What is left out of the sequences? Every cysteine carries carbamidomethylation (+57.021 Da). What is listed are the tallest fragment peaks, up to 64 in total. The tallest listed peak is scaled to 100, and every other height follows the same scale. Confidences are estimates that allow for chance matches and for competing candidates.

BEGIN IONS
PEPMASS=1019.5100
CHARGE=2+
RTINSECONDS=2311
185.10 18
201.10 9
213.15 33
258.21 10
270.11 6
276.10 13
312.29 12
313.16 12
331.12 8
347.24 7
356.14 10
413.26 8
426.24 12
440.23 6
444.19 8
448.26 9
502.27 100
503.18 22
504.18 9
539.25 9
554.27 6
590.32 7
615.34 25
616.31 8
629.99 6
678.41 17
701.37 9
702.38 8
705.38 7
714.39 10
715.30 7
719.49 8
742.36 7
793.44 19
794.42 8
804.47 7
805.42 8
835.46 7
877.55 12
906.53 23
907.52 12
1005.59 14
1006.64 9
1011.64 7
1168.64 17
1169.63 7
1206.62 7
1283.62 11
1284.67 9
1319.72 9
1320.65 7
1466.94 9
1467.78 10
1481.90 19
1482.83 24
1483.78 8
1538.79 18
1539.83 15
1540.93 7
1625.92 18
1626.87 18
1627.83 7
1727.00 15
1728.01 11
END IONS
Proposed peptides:
- N[+0.9840]GGTLQFNSQLYVIPEEK (95%)
Calculated mass: 2037.0055 Da | Precursor mass error: -0.0 ppm | Bond coverage: 9 of 17 | Measured neutral mass: 2037.005 Da
Assignments:
276.10	y2 +EK
502.27	y4 +PE
615.34	y5 +I
714.39	y6 +V
877.55	y7 +Y
1319.72	y11
1466.94	y12 +F
331.12	b4
444.19	b5 +L
719.49	b7 +QF
258.21	y2-H2O
213.15	b3-NH3
313.16	b4-H2O
426.24	b5-H2O
554.27	b6-H2O
701.37	b7-H2O
805.42	a8
503.18	y4 isotope
616.31	y5 isotope
1320.65	y11 isotope
1467.78	y12 isotope

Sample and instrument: Recorded for this sample: organism: enrichment culture (Acetobacterium wieringae and Comamonas sp.); material: cells; medium: H2/bicarbonate minimal medium; treatment: isoprene; time: 10 days. Enzyme used for proteolysis: trypsin. Data were collected with HCD fragmentation on Orbitrap Fusion Lumos. Fragment m/z values are accurate only to about 0.5.